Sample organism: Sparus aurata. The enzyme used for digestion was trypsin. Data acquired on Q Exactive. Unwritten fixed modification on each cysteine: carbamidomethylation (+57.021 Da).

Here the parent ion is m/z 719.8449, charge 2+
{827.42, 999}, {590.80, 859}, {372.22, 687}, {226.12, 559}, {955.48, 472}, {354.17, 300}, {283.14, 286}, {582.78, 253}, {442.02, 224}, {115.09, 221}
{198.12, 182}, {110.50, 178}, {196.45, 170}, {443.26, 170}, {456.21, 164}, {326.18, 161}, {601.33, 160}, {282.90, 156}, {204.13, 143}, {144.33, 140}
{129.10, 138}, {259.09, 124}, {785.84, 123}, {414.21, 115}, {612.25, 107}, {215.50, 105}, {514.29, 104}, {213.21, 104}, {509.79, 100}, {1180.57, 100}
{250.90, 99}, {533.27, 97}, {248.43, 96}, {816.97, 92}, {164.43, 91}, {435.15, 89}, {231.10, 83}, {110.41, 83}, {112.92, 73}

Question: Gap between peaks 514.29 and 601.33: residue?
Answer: Subtraction gives 87.04, which matches the residue mass of serine (S) (87.03).

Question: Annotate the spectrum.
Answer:
| m/z | ion |
|---|---|
| 827.42 | y9 |
| 590.80 | y13++ |
| 372.22 | y4 |
| 226.12 | internal PQ |
| 955.48 | y11 |
| 354.17 | internal PQGA |
| 283.14 | internal PQG |
| 198.12 | internal PQ-CO |
| 443.26 | y5 |
| 456.21 | internal PESAA |
| 601.33 | y7 |
| 204.13 | y2 |
| 129.10 | y1-H2O |
| 259.09 | b2 |
| 414.21 | y9++ |
| 612.25 | b6 |
| 514.29 | y6 |
| 533.27 | y12-H2O++ |
| 231.10 | a2 |

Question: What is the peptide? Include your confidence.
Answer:
1) EEPQGAPESAAPAGK	very high, 99%